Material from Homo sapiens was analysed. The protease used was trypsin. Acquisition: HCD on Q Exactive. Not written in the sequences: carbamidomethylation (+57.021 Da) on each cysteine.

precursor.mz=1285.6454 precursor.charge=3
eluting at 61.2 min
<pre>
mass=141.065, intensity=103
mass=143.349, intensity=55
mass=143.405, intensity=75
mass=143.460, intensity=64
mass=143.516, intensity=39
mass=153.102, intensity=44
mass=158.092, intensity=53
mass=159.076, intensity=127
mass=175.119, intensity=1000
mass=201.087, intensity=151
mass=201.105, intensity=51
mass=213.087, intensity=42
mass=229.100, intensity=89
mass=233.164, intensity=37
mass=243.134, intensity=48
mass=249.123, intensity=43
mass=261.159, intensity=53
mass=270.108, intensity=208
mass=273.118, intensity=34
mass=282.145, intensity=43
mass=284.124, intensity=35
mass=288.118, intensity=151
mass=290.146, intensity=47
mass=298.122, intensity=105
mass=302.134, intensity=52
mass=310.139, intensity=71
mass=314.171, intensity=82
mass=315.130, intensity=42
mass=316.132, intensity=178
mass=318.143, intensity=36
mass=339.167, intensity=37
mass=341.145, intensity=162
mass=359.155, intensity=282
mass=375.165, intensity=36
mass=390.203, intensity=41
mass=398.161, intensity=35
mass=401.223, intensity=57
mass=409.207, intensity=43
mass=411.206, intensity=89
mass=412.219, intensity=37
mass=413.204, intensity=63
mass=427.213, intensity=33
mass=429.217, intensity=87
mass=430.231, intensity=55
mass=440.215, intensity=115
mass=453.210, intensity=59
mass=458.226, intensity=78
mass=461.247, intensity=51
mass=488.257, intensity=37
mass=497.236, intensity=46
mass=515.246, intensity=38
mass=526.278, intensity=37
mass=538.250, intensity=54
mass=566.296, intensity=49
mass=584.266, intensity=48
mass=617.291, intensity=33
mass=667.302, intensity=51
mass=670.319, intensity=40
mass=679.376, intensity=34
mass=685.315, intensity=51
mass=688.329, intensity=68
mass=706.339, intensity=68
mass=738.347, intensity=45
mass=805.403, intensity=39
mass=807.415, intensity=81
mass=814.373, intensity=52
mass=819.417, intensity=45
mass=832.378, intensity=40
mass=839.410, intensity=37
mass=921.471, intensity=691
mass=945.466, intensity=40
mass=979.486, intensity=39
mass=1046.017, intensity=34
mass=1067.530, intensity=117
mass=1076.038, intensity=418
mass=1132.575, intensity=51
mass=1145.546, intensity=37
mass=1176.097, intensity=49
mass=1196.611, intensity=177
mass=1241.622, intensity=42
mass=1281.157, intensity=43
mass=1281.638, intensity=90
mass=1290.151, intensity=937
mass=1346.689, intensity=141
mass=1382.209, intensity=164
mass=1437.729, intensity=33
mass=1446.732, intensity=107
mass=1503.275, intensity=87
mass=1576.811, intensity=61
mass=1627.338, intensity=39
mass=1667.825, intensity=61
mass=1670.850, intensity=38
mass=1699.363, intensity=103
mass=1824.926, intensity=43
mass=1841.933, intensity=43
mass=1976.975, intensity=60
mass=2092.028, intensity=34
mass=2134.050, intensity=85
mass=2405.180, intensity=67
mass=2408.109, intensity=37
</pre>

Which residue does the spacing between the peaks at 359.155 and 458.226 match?
A difference of 99.071 is observed; it matches valine (V), residue mass 99.068.

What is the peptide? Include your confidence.
- GTEAVGSTFLEAIPMSLPPDVEFNRPFLCILYDR	0.99

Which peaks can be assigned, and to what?
mz,ion
175.119,y1
1290.151,y21^2
921.471,y14^2
1076.038,y17^2
359.155,b4
270.108,b3-H2O
316.132,internal-PMS
1196.611,y9
1382.209,y23^2
341.145,b4-H2O
201.087,internal-EA
288.118,b3
1346.689,y22^2
159.076,b2
1067.530,y17-NH3^2
440.215,b5-H2O
1446.732,y24^2
298.122,internal-PMS-H2O
141.065,b2-H2O
1699.363,y29^2
1281.638,y21-NH3^2
229.100,internal-PM
411.206,y6-H2O^2
1503.275,y25^2
429.217,internal-IPMS
2134.050,y17-NH3
314.171,internal-LEA
807.415,y12^2
458.226,b5
310.139,internal-PPD
1576.811,y26^2
453.210,y3
430.231,a5
538.250,internal-PPDVE
261.159,internal-FL
158.092,y1-NH3
302.134,internal-TEA
201.105,internal-PM-CO
1132.575,y18^2
685.315,b8-H2O
1176.097,y19^2
566.296,y4
243.134,internal-LE
584.266,b7-H2O
290.146,y2
497.236,b6-H2O
1824.926,y14-NH3
409.207,internal-PPDV
1841.933,y14
249.123,internal-TF
1281.157,y21-H2O^2
1241.622,y20^2
213.087,internal-PD
390.203,internal-FLE
945.466,b10-H2O
832.378,b9-H2O
1627.338,y27^2
515.246,b6
1670.850,y28^2
1145.546,b12-H2O
233.164,internal-FL-CO
839.410,y6
284.124,internal-TEA-H2O
273.118,y2-NH3
679.376,y5
1437.729,y24-H2O^2

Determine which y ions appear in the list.
y1, y2, y3, y4, y5, y6, y9, y12, y14, y17, y18, y19, y20, y21, y22, y23, y24, y25, y26, y27, y28 and y29.